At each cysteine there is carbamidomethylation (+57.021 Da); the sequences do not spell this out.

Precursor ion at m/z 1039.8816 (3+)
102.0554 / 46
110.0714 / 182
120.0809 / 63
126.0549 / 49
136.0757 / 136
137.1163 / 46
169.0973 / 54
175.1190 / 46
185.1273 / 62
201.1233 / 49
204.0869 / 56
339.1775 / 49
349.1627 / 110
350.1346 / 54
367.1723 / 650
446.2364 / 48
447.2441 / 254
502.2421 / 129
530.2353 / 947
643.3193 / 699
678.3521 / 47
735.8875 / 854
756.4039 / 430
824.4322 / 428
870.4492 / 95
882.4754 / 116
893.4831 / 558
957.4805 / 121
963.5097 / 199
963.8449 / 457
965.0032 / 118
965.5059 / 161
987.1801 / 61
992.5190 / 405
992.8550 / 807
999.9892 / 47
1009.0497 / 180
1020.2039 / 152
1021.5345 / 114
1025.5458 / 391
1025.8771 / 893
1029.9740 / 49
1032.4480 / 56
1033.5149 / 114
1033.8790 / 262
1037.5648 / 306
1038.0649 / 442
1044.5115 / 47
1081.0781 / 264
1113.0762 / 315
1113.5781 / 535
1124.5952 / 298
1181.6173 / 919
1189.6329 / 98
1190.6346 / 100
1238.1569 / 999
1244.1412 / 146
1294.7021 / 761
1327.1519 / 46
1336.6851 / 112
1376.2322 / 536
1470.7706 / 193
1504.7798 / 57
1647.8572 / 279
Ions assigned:
y1 +R	175.1190
y4 +SPS	446.2364
y9	893.4831
y9 2+	447.2441
y10 +Q	1021.5345
y12 +PA	1189.6329
y15 +PPS	1470.7706
y15 2+	735.8875
y18 2+ +PPV	882.4754
y20 2+ +PR	1009.0497
y21 2+ +G	1037.5648
y22 2+ +S	1081.0781
y23 2+ +S	1124.5952
y24 2+ +N	1181.6173
y25 2+ +I	1238.1569
y26 2+ +I	1294.7021
y27 2+ +Y	1376.2322
y28 3+ +H	963.5097
y29 3+ +S	992.5190
b3 +(+43.01)-VSH	367.1723
b4 +Y	530.2353
b5 +I	643.3193
b6 +I	756.4039
b7 +N	870.4492
b8 +S	957.4805
b9 +S	1044.5115
b15	1647.8572
b15 2+	824.4322
b18 2+ +PPS	965.0032
b21 2+ +PAQ	1113.0762
y14-H2O 2+	678.3521
b3-H2O	349.1627
a3	339.1775
a4	502.2421
precursor-H2O 3+	1033.8790
int PA	169.0973
imm. H	110.0714
imm. Y	136.0757
y28 3+ isotope	963.8449
b18 2+ isotope	965.5059
y29 3+ isotope	992.8550
y21 2+ isotope	1038.0649
b21 2+ isotope	1113.5781
y12 isotope	1190.6346
Ranking:
  (+43.01)-VSHYIINSSGPRPPVPPSPAQPPPGVSPSR [0.99]
Modified residues: carbamylation on the N-terminus; Molecular formula: C139H217N41O41; Precursor mass error: +2.4 ppm; Protein's organism: Homo sapiens; Residues the ladder does not order: P11-R12, P13-V15, P16-S18, P19-A20, P22-V26, S27-S29

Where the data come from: The material is from Homo sapiens. Experimental condition: material: cells; strain: 143B.TK- and its rho0 derivative (mixed); method: SILAC labelling, Q Exactive; silac mix: rho0 cells versus parental 143B.TK- cells. Proteins were cut into peptides with trypsin. For these spectra the fragmentation method was HCD.